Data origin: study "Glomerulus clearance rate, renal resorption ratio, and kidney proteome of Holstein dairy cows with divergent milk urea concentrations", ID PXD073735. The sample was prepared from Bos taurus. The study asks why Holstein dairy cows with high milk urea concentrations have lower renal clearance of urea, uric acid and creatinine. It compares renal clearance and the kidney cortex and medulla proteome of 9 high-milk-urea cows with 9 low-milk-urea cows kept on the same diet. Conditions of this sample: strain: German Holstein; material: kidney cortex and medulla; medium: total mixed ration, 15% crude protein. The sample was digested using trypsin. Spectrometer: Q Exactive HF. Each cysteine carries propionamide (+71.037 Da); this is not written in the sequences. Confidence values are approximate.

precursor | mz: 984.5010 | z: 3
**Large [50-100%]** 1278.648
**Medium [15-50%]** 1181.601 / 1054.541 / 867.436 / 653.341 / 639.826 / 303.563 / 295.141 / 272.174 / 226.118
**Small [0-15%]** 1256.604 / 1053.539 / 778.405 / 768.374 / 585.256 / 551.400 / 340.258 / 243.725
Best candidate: TSLVTFFQTDLSGYLPQSVVDSFFPR
How sure: 0.90
Next best: nothing close
PTMs: none; Chemical formula: C138H203N31O41; Taxon: Bos taurus; Neutral mass: 2950.481 Da
Fragment annotation: {"y2": 272.174, "y5": 653.341, "y6": 768.374, "y7": 867.436, "y9": 1053.539, "y10": 1181.601, "y11": 1278.648, "y11^2": 639.826, "b7-H2O": 778.405, "internal PQ": 226.118, "y9+i": 1054.541}